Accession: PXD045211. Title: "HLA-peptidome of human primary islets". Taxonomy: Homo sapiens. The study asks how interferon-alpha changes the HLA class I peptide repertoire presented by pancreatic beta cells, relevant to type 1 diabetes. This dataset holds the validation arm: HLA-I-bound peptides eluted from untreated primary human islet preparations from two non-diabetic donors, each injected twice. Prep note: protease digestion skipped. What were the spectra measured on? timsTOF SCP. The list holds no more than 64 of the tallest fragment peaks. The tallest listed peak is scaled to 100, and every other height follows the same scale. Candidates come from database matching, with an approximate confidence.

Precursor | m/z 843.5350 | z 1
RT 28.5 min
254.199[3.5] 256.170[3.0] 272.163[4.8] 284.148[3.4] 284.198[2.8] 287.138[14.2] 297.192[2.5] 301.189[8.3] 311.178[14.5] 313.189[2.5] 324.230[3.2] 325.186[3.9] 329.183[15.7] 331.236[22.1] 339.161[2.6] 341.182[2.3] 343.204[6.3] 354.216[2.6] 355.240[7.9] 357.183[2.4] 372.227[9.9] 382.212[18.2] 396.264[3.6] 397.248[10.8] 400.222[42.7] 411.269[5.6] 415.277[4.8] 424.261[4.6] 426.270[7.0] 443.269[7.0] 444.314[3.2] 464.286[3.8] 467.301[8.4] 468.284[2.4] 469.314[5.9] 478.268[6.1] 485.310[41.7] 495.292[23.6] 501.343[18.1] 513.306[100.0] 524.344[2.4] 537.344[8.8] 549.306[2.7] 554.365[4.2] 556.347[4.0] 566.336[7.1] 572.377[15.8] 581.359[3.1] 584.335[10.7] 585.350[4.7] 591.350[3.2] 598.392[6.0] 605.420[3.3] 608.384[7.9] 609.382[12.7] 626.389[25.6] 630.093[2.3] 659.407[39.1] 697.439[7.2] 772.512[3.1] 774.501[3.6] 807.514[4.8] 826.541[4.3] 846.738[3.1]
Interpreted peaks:
- y3, 331.236
- y4, 444.314
- y5, 501.343
- y6, 572.377
- y7, 659.407
- y8, 772.512
- b3, 272.163
- b4, 343.204
- b5, 400.222
- b6, 513.306
- b7, 626.389
- b8, 697.439
- b4-H2O, 325.186
- b5-H2O, 382.212
- b6-H2O, 495.292
- b7-H2O, 608.384
- a5, 372.227
- a6, 485.310
- a7, 598.392
- GLI internal, 284.198
- ISAG internal, 329.183
- AGLI internal, 355.240
Ranking:
1. AISAGLIAK [uncertain]
2. SALAGLIAK [outside chance]
More than one peptide fits the precursor and some of the fragments.
Observed mass: 842.528 Da